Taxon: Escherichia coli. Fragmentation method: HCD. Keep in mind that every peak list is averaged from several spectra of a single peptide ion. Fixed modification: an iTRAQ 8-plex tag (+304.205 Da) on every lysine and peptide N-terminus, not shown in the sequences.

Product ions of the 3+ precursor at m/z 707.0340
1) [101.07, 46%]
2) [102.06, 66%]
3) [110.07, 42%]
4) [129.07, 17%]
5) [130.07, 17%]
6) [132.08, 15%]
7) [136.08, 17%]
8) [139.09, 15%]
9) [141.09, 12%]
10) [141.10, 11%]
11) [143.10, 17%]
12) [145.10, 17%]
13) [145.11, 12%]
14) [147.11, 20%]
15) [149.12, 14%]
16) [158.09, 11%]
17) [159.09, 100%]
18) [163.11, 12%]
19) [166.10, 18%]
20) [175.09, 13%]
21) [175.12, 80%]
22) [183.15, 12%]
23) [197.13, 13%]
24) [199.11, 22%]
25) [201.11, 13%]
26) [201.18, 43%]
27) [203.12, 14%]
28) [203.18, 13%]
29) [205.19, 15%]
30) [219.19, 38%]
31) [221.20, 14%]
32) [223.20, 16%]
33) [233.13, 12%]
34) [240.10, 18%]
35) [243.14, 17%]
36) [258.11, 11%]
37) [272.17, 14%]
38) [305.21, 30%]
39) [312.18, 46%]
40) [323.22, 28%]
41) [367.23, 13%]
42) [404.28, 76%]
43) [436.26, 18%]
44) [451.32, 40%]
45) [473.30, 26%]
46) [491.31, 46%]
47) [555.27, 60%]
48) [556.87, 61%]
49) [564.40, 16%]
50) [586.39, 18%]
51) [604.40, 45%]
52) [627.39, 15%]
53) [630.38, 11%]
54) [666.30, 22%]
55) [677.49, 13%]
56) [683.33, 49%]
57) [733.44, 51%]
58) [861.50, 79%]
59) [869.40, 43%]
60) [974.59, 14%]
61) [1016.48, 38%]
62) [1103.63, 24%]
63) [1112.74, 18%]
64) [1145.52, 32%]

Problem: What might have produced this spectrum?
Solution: VSLEQIEFWQGGEHR [near certain, 99%]

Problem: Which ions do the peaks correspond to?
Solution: 175.12 (y1), 312.18 (y2), 555.27 (y5), 683.33 (y6), 869.40 (y7), 1016.48 (y8), 1145.52 (y9), 404.28 (b1), 491.31 (b2), 604.40 (b3), 733.44 (b4), 861.50 (b5), 974.59 (b6), 1103.63 (b7), 158.09 (y1-NH3), 666.30 (y6-NH3), 473.30 (b2-H2O), 586.39 (b3-H2O), 240.10 (internal EQ-H2O), 243.14 (internal LE), 258.11 (internal EQ), 101.07 (imm. Q), 102.06 (imm. E), 110.07 (imm. H), 159.09 (imm. W), 305.21 (cleaved tag)

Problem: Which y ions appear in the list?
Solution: y1, y2, y5, y6, y7, y8 and y9.

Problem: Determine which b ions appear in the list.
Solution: b1, b2, b3, b4, b5, b6 and b7.

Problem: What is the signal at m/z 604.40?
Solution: For m/z 604.40, the assignment is b3: the first 3 residues (VSL), charge 1+.